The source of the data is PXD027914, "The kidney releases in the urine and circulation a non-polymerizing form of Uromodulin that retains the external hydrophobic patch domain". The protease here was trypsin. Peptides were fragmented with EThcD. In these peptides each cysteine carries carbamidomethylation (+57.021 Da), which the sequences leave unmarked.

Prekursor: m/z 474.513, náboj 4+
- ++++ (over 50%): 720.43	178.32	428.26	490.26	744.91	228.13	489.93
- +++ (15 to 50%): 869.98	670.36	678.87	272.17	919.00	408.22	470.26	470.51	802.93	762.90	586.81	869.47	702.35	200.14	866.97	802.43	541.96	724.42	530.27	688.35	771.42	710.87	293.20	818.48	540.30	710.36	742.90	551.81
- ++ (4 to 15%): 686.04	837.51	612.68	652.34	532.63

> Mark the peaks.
{"272.17": "y2 +PR", "428.26": "y4 +GV", "540.30": "z5", "724.42": "z7 +AL", "837.51": "z8 +I", "744.91": "z14^2", "802.43": "z15^2 +D", "670.36": "b12^2", "489.93": "b13^3 +Q", "762.90": "b14^2 +G", "541.96": "b15^3 +V", "293.20": "c2 +FK", "408.22": "c3 +D", "652.34": "c5 +FP", "530.27": "c9^2", "586.81": "c10^2 +I", "678.87": "c12^2 +AL", "742.90": "c13^2 +Q", "771.42": "c14^2 +G", "869.47": "c16^2 +VP", "470.26": "precursor-NH3^4", "470.51": "precursor-NH3^4 iso1", "490.26": "b13^3 iso1", "802.93": "z15^2 iso1", "869.98": "c16^2 iso1"}

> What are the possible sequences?
FKDFPNGVHIALQGVPR
ID confidence: 0.99
Not ruled out: none found

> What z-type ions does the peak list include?
z5, z7, z8, z14 and z15.

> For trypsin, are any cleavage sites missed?
The sequence shows 1: after K2.

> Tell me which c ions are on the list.
c2, c3, c5, c9, c10, c12, c13, c14 and c16.